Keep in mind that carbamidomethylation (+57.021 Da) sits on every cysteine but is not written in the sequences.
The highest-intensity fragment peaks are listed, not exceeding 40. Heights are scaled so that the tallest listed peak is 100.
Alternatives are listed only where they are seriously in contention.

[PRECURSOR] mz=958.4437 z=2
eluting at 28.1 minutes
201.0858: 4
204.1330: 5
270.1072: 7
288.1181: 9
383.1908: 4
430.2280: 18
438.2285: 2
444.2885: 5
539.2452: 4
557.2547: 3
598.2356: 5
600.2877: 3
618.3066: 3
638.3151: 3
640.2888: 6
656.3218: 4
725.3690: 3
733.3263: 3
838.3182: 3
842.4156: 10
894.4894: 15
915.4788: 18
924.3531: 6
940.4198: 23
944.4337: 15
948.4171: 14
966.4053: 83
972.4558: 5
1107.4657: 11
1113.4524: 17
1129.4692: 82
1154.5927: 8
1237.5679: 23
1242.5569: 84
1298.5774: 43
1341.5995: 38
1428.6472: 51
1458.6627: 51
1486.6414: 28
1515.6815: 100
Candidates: no reliable match

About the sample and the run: Taxonomy: Polytomella sp. SAG 198.80. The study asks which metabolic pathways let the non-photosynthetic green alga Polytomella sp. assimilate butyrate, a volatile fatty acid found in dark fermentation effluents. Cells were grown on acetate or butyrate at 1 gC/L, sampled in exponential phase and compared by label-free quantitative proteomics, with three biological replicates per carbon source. Sample conditions: strain: SAG 198.80; material: cells; medium: HAP medium with acetate (1 gC/L); time: exponential growth phase. The digest was prepared with trypsin. The data come from Q Exactive HF.